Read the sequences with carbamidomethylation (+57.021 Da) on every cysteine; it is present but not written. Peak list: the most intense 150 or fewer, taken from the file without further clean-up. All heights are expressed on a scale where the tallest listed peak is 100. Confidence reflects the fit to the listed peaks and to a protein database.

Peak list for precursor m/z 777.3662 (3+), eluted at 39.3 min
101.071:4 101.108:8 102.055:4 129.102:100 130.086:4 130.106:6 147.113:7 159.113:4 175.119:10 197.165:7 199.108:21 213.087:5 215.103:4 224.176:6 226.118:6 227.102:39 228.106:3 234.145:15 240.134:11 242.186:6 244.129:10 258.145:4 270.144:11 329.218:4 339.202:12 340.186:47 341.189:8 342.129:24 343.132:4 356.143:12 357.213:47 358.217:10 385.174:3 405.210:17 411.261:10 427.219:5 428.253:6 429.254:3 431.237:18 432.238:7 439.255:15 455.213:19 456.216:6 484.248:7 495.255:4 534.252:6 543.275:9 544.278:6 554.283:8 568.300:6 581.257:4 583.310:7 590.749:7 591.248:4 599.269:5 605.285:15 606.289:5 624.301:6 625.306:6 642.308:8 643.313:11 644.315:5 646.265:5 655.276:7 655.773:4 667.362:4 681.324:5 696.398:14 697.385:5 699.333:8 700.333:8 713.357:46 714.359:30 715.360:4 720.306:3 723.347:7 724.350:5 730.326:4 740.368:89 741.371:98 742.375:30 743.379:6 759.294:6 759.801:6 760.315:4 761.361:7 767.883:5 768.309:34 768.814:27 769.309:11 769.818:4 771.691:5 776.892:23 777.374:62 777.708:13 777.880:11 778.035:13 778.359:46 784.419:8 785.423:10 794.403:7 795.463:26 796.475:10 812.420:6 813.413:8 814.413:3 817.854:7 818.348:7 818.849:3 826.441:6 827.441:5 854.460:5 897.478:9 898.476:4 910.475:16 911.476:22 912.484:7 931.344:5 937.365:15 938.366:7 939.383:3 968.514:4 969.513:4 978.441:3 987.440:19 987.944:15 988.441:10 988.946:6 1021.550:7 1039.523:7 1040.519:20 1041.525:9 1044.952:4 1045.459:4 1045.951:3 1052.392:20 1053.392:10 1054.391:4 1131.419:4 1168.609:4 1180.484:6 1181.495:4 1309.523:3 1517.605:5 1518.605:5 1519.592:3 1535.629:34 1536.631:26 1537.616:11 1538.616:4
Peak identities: {"147.113": "y1", "234.145": "y2", "405.210": "y4", "534.252": "y5", "605.285": "y6", "720.306": "y7", "937.365": "y9", "1052.392": "y10", "1180.484": "y11", "590.749": "y11++", "1309.523": "y12", "655.276": "y12++", "1535.629": "y14", "768.309": "y14++", "817.854": "y15++", "987.440": "y18++", "1044.952": "y19++", "242.186": "b2", "357.213": "b3", "583.310": "b5", "696.398": "b6", "795.463": "b7", "1021.550": "b9", "129.102": "y1-H2O", "130.086": "y1-NH3", "760.315": "y8-NH3", "646.265": "y12-H2O++", "1517.605": "y14-H2O", "1518.605": "y14-NH3", "759.801": "y14-NH3++", "978.441": "y18-H2O++", "224.176": "b2-H2O", "339.202": "b3-H2O", "340.186": "b3-NH3", "101.108": "a1", "329.218": "a3", "771.691": "prec-NH3+++", "342.129": "internal DPE", "356.143": "internal PEE", "439.255": "internal PEIV", "455.213": "internal LDPE", "599.269": "internal PEEKD", "759.294": "internal PEEKDC", "102.055": "imm E", "130.106": "y1-H2O isotope", "341.189": "b3-NH3 isotope", "343.132": "internal DPE isotope", "358.217": "b3 isotope", "456.216": "internal LDPE isotope", "591.248": "y11++ isotope", "606.289": "y6 isotope", "655.773": "y12++ isotope", "768.814": "y14++ isotope", "769.309": "y14++ 2nd isotope", "769.818": "y14++ 3rd isotope", "818.348": "y15++ isotope", "818.849": "y15++ 2nd isotope", "938.366": "y9 isotope", "987.944": "y18++ isotope", "988.441": "y18++ 2nd isotope", "988.946": "y18++ 3rd isotope", "1045.459": "y19++ isotope", "1053.392": "y10 isotope", "1054.391": "y10 2nd isotope", "1181.495": "y11 isotope", "1536.631": "y14 isotope"}
Putative IDs:
1. KLDPEIVPEEKDCGDAEGNSK, very high
Mods: only the fixed ones; Chemical formula: C96H156N26O39S; Error: +1.0 ppm; Share of listed intensity explained: 44%; Bond coverage: 15 of 20; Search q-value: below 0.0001; Source protein: mRNA cap guanine-N(7) methyltransferase (RNMT, O43148); Measured neutral mass: 2329.077 Da; Order not fixed by the main ion series: K1-L2, P4-E5, P8-E9, C13-G14, G18-N19

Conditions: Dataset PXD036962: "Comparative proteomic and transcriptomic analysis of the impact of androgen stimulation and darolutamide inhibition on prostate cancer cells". The sample was sourced from Homo sapiens. Experimental condition: strain: VCaP; material: prostate cancer cell line. enzyme=trypsin. MS2 spectra: HCD, acquired on Q Exactive Plus.